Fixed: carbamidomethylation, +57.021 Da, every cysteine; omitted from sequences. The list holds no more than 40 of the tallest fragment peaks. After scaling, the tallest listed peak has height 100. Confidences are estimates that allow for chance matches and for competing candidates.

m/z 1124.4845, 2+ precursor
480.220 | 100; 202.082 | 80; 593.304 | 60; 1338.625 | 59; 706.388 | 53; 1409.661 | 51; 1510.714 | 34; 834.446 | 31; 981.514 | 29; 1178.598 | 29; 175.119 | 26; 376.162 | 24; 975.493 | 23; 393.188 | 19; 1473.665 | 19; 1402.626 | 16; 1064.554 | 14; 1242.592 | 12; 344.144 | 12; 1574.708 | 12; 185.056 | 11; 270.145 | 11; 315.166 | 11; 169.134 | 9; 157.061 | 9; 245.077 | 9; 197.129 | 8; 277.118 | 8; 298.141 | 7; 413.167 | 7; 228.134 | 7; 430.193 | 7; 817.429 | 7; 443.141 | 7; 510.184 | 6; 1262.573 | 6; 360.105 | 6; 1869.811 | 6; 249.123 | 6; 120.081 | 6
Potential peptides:
1. SNLDDETACNM[Oxidation]FQLLSW[Dioxidation]R (0.90)
Formula: C93H142N26O35S2
Theoretical neutral mass: 2246.9572 Da
Precursor error: -1.2 ppm
Share of listed intensity explained: 88%
Backbone bonds with an ion: 14 of 17
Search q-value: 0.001
Stretches of unproven order: S1-N2, D5-E6, N10-M11
Peak assignments: y(3) at 480.220, b(2) at 202.082, y(4) at 593.304, y(10)-CH4SO at 1338.625, y(5) at 706.388, y(11)-CH4SO at 1409.661, y(12)-CH4SO at 1510.714, y(6) at 834.446, y(7) at 981.514, y(9)-CH4SO at 1178.598, y(1) at 175.119, y(2)-NH3 at 376.162, y(2) at 393.188, y(11) at 1473.665, y(10) at 1402.626, y(8)-CH4SO at 1064.554, y(9) at 1242.592, internal LDD at 344.144, y(12) at 1574.708, b(2)-NH3 at 185.056, b(3) at 315.166, internal DE at 245.077, b(3)-NH3 at 298.141, b(4)-NH3 at 413.167, internal NL at 228.134, b(4) at 430.193, internal DDE at 360.105, y(15)-CH4SO at 1869.811, Imm-F at 120.081

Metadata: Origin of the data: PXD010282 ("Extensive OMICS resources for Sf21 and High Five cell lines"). The study covers Spodoptera frugiperda and Trichoplusia ni. Conditions of this sample: strain: Sf21; material: cells; extract: tryptic peptides, high pH reversed-phase prefractionated; method: MaxQuant Andromeda peak list, HCD FTMS. The protein sample was treated with trypsin for digestion. Processing: isotope clusters collapsed and converted to charge 1; other peaks left as measured.